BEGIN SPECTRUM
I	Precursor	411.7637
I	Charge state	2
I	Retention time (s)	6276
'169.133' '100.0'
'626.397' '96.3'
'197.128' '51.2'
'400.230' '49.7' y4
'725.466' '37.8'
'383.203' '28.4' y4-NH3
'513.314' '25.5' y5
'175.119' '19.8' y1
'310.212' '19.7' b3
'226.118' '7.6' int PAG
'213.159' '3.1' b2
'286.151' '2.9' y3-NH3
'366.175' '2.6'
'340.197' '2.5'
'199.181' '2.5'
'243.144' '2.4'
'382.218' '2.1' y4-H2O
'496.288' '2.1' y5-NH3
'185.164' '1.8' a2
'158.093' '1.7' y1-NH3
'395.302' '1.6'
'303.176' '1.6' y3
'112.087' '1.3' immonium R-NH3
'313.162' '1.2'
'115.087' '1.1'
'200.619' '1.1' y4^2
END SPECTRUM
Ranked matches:
1. VLPLPAGR: 0.60
2. VLPPLAGR: 0.15
Observed mass: 821.513 Da

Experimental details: Material from Cupriavidus metallidurans CH34 was analysed. Experimental condition: medium: Tris-buffered mineral salt medium with sodium gluconate. Cleavage enzyme: trypsin. Precursors were fragmented using HCD; instrument: Orbitrap Exploris 480.